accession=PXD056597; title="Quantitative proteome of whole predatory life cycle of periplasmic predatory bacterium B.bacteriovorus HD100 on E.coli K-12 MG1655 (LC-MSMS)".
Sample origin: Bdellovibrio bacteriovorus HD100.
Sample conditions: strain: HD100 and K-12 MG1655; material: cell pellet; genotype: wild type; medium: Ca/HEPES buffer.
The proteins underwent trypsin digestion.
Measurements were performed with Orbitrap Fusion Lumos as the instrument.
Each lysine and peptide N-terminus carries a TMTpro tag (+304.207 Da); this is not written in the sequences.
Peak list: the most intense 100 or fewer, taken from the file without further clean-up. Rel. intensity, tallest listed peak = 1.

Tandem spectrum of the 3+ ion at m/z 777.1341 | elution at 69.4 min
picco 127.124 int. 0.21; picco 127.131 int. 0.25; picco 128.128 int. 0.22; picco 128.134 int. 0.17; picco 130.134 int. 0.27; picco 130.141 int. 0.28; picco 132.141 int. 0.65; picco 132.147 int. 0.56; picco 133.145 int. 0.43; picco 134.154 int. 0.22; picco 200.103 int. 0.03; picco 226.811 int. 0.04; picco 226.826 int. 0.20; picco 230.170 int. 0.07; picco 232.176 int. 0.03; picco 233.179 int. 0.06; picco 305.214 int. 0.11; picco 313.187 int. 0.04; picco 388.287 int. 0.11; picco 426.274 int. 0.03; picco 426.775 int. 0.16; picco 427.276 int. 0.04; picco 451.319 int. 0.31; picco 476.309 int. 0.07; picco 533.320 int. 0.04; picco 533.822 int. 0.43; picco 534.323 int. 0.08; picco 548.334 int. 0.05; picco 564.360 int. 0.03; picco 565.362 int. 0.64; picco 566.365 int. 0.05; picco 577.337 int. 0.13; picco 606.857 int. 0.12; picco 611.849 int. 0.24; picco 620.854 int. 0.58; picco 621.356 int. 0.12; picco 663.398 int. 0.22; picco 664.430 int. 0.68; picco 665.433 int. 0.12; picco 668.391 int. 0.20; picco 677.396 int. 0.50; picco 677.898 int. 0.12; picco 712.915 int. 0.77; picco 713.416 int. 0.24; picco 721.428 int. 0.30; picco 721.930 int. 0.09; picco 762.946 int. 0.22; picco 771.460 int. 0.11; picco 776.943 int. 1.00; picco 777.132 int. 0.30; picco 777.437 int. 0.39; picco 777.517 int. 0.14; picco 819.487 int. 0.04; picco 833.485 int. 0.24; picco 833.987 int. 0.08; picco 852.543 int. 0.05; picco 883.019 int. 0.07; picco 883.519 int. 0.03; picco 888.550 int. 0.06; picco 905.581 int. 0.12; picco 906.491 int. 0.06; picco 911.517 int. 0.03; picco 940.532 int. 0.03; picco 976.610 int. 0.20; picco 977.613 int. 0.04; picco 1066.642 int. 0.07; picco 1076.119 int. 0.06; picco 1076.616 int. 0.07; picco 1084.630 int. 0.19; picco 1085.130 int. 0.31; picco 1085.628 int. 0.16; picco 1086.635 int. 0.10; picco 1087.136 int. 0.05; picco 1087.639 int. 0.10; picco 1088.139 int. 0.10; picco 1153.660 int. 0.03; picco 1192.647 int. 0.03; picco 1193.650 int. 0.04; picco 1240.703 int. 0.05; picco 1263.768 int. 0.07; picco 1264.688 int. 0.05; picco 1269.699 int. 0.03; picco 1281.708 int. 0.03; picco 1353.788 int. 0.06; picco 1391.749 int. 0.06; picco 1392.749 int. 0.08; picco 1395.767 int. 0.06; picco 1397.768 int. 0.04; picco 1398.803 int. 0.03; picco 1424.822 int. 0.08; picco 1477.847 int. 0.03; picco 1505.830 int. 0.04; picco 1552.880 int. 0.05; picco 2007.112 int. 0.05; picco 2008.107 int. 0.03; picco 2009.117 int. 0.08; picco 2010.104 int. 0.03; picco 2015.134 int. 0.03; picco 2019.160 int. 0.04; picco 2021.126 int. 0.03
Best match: KDVDSSIAQIVNK (99%)
Chemical formula: C84[13C]21H180N20[15N]6O31 | Matched intensity: 67% | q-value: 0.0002 | Precursor neutral mass: 2328.380 Da | Residues whose order the peaks leave open: K1-D2
Interpreted peaks: 451.319 y1 | 565.362 y2 | 664.430 y3 | 905.581 y5 | 976.610 y6 | 1263.768 y9 | 1477.847 y11 | 852.543 b2 | 426.775 b2^2+ | 476.309 b3^2+ | 1066.642 b4 | 533.822 b4^2+ | 1153.660 b5 | 577.337 b5^2+ | 1240.703 b6 | 620.854 b6^2+ | 1353.788 b7 | 677.396 b7^2+ | 1424.822 b8 | 712.915 b8^2+ | 1552.880 b9 | 833.485 b10^2+ | 883.019 b11^2+ | 548.334 y2-NH3 | 888.550 y5-NH3 | 611.849 b6-H2O^2+ | 668.391 b7-H2O^2+ | 771.460 precursor-NH3^3+ | 777.132 precursor^3+ | 200.103 internal-AQ | 313.187 internal-IAQ | 305.214 whole tag | 127.124 reporter | 127.131 reporter | 128.128 reporter | 128.134 reporter | 130.134 reporter | 130.141 reporter | 132.141 reporter | 132.147 reporter | 133.145 reporter | 134.154 reporter | 427.276 b2^2+ isotope | 534.323 b4^2+ isotope | 566.365 y2 isotope | 621.356 b6^2+ isotope | 665.433 y3 isotope | 677.898 b7^2+ isotope | 713.416 b8^2+ isotope | 833.987 b10^2+ isotope | 883.519 b11^2+ isotope | 977.613 y6 isotope